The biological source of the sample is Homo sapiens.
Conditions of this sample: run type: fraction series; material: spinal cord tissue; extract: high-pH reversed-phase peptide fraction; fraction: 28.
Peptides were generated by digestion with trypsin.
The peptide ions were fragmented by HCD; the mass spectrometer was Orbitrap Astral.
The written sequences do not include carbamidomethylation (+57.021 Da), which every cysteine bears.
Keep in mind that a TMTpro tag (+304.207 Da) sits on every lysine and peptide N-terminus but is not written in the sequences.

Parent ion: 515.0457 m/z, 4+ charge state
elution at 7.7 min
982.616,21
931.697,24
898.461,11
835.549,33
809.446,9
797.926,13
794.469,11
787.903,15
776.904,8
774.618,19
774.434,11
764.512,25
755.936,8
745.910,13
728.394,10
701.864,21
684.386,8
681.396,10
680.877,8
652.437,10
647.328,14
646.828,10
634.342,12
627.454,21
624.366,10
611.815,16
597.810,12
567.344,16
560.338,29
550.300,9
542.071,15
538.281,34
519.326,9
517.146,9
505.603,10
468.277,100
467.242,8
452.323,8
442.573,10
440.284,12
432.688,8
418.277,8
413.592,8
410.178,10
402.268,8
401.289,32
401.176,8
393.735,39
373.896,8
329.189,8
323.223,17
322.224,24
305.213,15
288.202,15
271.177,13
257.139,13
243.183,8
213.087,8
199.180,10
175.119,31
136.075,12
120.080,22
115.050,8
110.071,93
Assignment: YVGGQEHFAHLLILR
Probability: 99%
Modified residues: only the fixed ones
Chemical formula: C90[13C]7H150N24[15N]2O23
Precursor error: -0.3 ppm
Explained intensity: 57%
Backbone bonds with an ion: 13 of 14
Protein match: Alpha-1-acid glycoprotein 1 (ORM1, P02763)
Species: Homo sapiens
Precursor neutral mass: 2056.154 Da
Order not shown by the fragments: none
Assigned peaks: 110.071 [immonium H] | 115.050 [int(GG)] | 120.080 [immonium F] | 136.075 [immonium Y] | 175.119 [y1+] | 271.177 [y2-NH3+] | 288.202 [y2+] | 305.213 [tag ion] | 373.896 [y9+++] | 401.289 [y3+] | 418.277 [y7++] | 440.284 [a1+] | 468.277 [b1+] | 538.281 [b7++] | 560.338 [y9++] | 567.344 [b2+] | 611.815 [b8++] | 624.366 [b3+] | 627.454 [y5+] | 647.328 [b9++] | 681.396 [b4+] | 745.910 [y13++] | 764.512 [y6+] | 809.446 [b5+] | 835.549 [y7+] | 982.616 [y8+]